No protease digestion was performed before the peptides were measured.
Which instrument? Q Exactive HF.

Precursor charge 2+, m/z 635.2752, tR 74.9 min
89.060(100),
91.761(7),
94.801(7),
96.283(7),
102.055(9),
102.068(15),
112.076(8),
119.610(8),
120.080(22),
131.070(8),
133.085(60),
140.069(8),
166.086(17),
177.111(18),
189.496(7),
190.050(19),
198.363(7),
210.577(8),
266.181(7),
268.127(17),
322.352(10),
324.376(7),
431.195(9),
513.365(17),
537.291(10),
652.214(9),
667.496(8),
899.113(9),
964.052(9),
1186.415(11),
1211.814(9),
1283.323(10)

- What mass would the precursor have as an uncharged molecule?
  Result 1268.536 Da; calc: (m/z − 1.00728) × 2.

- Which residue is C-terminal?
  It is phenylalanine (F).

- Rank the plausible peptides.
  {"(ac)-PQYQTWEEF": "95%"}

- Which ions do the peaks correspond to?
  120.080 -> Imm-F; 166.086 -> y1; 268.127 -> b2; 102.055 -> Imm-E; 431.195 -> b3; 112.076 -> a1; 140.069 -> b1

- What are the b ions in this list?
  b1, b2 and b3.

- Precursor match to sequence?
  Expected m/z 635.2748; deviation +0.7 ppm.

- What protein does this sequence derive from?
  Signal recognition particle 9 kDa protein (SRP9, P49458), residues 2 to 10.